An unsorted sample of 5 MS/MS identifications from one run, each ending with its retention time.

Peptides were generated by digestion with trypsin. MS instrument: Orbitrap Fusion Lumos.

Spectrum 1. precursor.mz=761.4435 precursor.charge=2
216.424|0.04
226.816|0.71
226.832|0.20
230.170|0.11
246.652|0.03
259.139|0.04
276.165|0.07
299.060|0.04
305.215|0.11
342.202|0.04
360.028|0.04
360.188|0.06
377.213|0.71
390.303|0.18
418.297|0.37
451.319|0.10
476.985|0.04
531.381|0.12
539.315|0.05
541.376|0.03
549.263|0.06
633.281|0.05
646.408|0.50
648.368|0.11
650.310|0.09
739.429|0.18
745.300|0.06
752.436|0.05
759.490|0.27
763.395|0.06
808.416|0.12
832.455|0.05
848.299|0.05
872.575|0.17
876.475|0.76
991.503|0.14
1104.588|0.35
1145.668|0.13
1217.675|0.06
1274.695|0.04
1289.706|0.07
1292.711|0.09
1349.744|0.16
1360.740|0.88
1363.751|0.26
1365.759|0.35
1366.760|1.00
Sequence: [+304.2071]-ILDLITGDTTR
Probability: 99%
Peak labels: 876.475 -> y8; 377.213 -> y3; 646.408 -> b3; 418.297 -> b1; 1104.588 -> y10; 759.490 -> b4; 390.303 -> a1; 872.575 -> b5; 991.503 -> y9; 1145.668 -> b8; 531.381 -> b2; 305.215 -> whole tag; 650.310 -> y6; 276.165 -> y2; 549.263 -> y5; 763.395 -> y7; 360.188 -> y3-NH3; 633.281 -> y6-NH3; 752.436 -> precursor-H2O^2; 342.202 -> internal LDL; 259.139 -> y2-NH3
Retention time: 88.3 min

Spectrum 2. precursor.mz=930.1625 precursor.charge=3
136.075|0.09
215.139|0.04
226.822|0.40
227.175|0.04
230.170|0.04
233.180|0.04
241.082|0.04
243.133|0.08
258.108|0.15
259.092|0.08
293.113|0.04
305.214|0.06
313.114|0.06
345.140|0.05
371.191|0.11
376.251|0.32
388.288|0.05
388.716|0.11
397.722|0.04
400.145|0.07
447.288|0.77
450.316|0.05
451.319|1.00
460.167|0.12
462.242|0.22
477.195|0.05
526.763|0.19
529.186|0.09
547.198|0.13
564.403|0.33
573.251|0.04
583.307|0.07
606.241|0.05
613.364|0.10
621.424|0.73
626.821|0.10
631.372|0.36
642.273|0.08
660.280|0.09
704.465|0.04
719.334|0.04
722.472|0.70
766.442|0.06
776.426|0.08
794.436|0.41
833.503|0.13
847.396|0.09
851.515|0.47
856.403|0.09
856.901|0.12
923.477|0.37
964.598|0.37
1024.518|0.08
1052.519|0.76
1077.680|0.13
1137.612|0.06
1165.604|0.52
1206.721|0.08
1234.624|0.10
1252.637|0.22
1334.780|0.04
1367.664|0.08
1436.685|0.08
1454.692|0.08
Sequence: [+304.2071]-AAPSYEELSN[+0.9840]SQELLETGIK[+304.2071]
Probability: 98%
Peak labels: 451.319 -> y1; 447.288 -> b2; 1052.519 -> b7; 621.424 -> y3; 722.472 -> y4; 1165.604 -> b8; 851.515 -> y5; 794.436 -> b5; 923.477 -> b6; 964.598 -> y6; 631.372 -> b4; 564.403 -> y2; 376.251 -> b1; 1252.637 -> b9; 258.108 -> internal QE; 833.503 -> y5-H2O; 1077.680 -> y7; 460.167 -> internal N[+0.9840]SQE; 371.191 -> internal QEL; 613.364 -> b4-H2O; 1234.624 -> b9-H2O; 136.075 -> imm(Y); 1454.692 -> b11; 259.092 -> internal EE; 776.426 -> b5-H2O; 243.133 -> internal EL; 1367.664 -> b10; 1206.721 -> y8; 1436.685 -> b11-H2O; 305.214 -> whole tag; 1137.612 -> a8; 766.442 -> a5; 606.241 -> internal PSYEE; 345.140 -> internal SQE; 477.195 -> internal PSYE; 241.082 -> internal EE-H2O; 215.139 -> internal EL-CO; 293.113 -> internal YE; 704.465 -> y4-H2O; 1334.780 -> y9; 227.175 -> internal LL
Retention time: 77.7 min

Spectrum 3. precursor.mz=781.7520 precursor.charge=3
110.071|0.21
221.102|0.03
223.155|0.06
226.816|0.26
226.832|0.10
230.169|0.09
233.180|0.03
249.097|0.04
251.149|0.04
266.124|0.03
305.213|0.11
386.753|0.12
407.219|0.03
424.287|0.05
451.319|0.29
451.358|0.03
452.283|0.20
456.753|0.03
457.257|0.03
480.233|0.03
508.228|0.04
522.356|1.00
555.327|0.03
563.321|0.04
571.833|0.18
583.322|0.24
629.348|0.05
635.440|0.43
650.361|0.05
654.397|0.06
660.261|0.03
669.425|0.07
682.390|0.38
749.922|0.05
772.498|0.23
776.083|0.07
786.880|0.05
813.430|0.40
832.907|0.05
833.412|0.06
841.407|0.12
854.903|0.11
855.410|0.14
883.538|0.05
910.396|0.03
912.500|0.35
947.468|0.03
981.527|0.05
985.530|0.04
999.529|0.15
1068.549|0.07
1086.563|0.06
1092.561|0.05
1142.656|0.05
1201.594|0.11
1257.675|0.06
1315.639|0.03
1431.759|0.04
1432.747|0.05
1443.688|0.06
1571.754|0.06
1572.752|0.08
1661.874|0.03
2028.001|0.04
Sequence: [+304.2071]-FMVMVSSN[+0.9840]GGQQHIAK[+304.2071]
Probability: 99%
Peak labels: 522.356 -> y2; 635.440 -> y3; 813.430 -> b4; 682.390 -> b3; 912.500 -> b5; 451.319 -> y1; 583.322 -> b2; 772.498 -> y4; 110.071 -> imm(H); 452.283 -> b1; 571.833 -> y8^2; 999.529 -> b6; 855.410 -> b13^2 M+1; 386.753 -> y4^2; 305.213 -> whole tag; 1201.594 -> b8; 854.903 -> b13^2; 1572.752 -> b12 M+1; 1068.549 -> b7-H2O; 776.083 -> precursor-NH3^3; 1571.754 -> b12; 1086.563 -> b7; 1443.688 -> b11; 654.397 -> a3; 223.155 -> internal HI-CO; 1257.675 -> y9; 629.348 -> y9^2; 424.287 -> a1; 981.527 -> b6-H2O; 1142.656 -> y8; 883.538 -> y5-NH3; 251.149 -> internal HI; 1431.759 -> y11; 563.321 -> y8-NH3^2; 555.327 -> a2; 266.124 -> internal QH; 1315.639 -> b10
Retention time: 71.3 min

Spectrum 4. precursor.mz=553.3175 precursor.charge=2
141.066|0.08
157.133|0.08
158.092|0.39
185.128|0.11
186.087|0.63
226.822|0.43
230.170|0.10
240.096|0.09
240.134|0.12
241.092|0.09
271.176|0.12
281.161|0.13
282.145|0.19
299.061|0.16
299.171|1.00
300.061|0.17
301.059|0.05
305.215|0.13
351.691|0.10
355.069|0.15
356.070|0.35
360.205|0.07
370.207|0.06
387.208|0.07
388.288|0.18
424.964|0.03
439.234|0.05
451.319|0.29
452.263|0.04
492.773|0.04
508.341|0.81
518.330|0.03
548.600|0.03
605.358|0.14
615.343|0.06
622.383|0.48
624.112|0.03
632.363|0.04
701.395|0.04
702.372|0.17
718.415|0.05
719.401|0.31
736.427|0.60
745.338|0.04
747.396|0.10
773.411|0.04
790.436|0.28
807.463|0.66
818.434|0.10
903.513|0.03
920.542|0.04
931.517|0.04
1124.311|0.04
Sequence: NALANNGK[+304.2071]
Probability: 99%
Peak labels: 299.171 -> b3; 508.341 -> y2; 807.463 -> y5; 186.087 -> b2; 736.427 -> y4; 622.383 -> y3; 158.092 -> a2; 719.401 -> y4-NH3; 451.319 -> y1; 790.436 -> y5-NH3; 282.145 -> b3-NH3; 605.358 -> y3-NH3; 305.215 -> whole tag; 281.161 -> b3-H2O; 271.176 -> a3; 185.128 -> internal AL; 157.133 -> internal AL-CO; 360.205 -> y4-NH3^2; 370.207 -> b4; 718.415 -> y4-H2O; 452.263 -> y6-NH3^2; 920.542 -> y6; 903.513 -> y6-NH3
Retention time: 28.8 min

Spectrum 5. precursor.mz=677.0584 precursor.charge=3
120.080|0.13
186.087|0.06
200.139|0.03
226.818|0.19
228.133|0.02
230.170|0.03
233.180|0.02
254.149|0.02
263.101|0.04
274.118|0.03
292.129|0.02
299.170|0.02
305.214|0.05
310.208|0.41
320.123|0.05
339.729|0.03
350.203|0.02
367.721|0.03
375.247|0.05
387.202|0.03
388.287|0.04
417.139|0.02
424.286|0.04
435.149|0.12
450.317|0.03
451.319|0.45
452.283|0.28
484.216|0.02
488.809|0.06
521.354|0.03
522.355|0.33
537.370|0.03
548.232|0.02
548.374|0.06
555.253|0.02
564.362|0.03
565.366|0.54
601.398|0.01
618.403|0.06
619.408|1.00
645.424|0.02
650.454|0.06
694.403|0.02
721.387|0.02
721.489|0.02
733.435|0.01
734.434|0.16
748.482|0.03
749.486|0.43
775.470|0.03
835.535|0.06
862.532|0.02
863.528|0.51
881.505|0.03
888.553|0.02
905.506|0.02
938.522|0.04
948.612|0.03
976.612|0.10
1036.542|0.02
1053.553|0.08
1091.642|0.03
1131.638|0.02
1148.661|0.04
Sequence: [+304.2071]-FLLANLN[+0.9840]GFDPAK[+304.2071]
Probability: 99%
Peak labels: 619.408 -> y3; 565.366 -> b2; 863.528 -> b5; 451.319 -> y1; 749.486 -> b4; 310.208 -> y3^2; 522.355 -> y2; 452.283 -> b1; 734.434 -> y4; 120.080 -> imm(F); 435.149 -> internal N[+0.9840]GFD; 976.612 -> b6; 1053.553 -> y7; 835.535 -> a5; 650.454 -> a3; 186.087 -> internal AN; 305.214 -> whole tag; 320.123 -> internal N[+0.9840]GF; 263.101 -> internal FD; 1148.661 -> b8; 424.286 -> a1; 938.522 -> y6; 367.721 -> y4^2; 948.612 -> a6; 537.370 -> a2; 881.505 -> y5; 200.139 -> internal NL-CO; 1091.642 -> b7; 228.133 -> internal NL; 1131.638 -> b8-NH3; 299.170 -> internal LAN; 721.489 -> a4; 601.398 -> y3-H2O
Retention time: 88.8 min